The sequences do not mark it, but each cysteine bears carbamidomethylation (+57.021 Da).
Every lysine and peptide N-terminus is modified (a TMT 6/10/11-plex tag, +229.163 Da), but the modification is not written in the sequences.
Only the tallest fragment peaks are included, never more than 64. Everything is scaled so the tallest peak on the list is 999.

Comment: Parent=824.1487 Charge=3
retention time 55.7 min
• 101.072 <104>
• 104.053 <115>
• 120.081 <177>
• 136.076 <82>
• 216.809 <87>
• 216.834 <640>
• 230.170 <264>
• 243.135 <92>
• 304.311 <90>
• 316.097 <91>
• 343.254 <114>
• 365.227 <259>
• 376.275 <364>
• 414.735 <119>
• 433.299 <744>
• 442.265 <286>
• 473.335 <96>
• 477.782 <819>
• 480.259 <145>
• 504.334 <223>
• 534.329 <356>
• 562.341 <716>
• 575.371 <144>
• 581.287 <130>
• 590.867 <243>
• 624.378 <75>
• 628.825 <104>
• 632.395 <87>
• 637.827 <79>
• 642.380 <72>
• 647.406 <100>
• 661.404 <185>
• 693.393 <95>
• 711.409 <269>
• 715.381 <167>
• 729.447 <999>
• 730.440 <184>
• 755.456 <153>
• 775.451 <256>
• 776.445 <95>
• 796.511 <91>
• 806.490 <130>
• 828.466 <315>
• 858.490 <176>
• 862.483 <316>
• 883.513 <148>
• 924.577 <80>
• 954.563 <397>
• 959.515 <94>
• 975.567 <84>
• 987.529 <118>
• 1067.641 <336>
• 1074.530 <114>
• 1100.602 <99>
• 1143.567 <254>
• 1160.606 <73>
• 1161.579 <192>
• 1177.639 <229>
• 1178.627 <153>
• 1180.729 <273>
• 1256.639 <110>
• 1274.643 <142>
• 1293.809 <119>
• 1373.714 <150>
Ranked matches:
1. LQNGLQALLISDLSNVEGK [99%]
PTMs: only the fixed ones | Bonds covered: 15 of 18 | Protein match: Nardilysin (Nrdc, P47245) | Taxon: Rattus norvegicus | Precursor neutral mass: 2469.424 Da
Interpreted peaks:
m/z 376.275: y1
m/z 433.299: y2
m/z 562.341: y3
m/z 661.404: y4
m/z 775.451: y5
m/z 862.483: y6
m/z 975.567: y7
m/z 1177.639: y9
m/z 858.490: y14^2
m/z 343.254: b1
m/z 642.380: b4
m/z 755.456: b5
m/z 883.513: b6
m/z 954.563: b7
m/z 1067.641: b8
m/z 1180.729: b9
m/z 1293.809: b10
m/z 1160.606: y9-NH3
m/z 693.393: y11-H2O^2
m/z 624.378: b4-H2O
m/z 101.072: Q immonium
m/z 230.170: tag ion
Further peaks fit a co-eluting peptide: DLQEIMDSLVLEEPGAAGK (3+, m/z 825.12): y3 504.334, y4 575.371, y5 632.395, b4 715.381, y6 729.447, b5 828.466, y8 987.529, b7 1074.530, b9 1274.643, b10 1373.714

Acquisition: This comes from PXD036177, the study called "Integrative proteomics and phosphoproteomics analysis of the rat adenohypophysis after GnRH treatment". The origin of the sample is Rattus norvegicus. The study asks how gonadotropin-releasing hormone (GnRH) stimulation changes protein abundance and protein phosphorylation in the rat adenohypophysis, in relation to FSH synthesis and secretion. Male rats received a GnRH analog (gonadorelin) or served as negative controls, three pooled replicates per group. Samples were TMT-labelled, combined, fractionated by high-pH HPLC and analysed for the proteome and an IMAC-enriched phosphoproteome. Conditions of this sample: material: adenohypophysis; multiplexed conditions: negative control and GnRH (gonadorelin) treated. Proteolysis: trypsin. Spectra were recorded on Q Exactive HF using HCD fragmentation.